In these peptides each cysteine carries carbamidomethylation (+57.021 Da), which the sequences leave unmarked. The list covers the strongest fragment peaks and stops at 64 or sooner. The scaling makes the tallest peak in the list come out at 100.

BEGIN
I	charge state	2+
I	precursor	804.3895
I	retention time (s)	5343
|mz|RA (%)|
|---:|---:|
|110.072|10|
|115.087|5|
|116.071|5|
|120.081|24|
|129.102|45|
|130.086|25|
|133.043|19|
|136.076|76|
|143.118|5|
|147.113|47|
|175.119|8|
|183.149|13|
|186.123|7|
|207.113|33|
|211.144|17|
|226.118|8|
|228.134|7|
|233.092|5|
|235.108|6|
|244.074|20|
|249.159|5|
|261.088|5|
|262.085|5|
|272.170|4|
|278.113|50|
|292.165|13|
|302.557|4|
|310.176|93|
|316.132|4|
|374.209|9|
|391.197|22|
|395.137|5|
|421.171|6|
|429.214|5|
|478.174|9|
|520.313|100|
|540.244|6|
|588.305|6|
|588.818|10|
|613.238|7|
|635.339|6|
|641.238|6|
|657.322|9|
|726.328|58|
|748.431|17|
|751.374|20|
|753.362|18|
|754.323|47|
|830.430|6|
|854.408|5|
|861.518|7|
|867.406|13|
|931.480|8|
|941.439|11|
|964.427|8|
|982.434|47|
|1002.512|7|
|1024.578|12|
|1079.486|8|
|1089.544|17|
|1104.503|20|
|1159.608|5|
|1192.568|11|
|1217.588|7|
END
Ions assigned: y1 +K at 147.113, y6 at 753.362, y7 +T at 854.408, y8 +S at 941.439, y9 +Y at 1104.503, y10 +I at 1217.588, b2 +YN at 278.113, b3 +L at 391.197, y1-H2O at 129.102, y1-NH3 at 130.086, y11-NH3++ at 657.322, b2-NH3 at 261.088, imm(C(cam)) at 133.043, imm(Y) at 136.076
Top hit: YNLIYSTPSCYVK
Reliability: 0.95
Theoretical neutral mass: 1606.7701 Da; Cleavages seen: 7 of 12; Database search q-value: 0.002; From protein: Alpha-mannosidase (GEV33_008853, A0A8J6L9T2); Protein's organism: Tenebrio molitor

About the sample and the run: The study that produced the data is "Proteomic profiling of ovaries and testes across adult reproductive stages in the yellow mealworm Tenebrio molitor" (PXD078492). Sample: Tenebrio molitor. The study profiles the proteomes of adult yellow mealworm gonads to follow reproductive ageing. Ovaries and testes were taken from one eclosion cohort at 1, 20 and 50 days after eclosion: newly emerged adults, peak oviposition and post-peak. The sample: material: ovary; time: 1 days post-eclosion. Proteins were digested with trypsin. Fragment spectra were generated by HCD and measured on Q Exactive HF.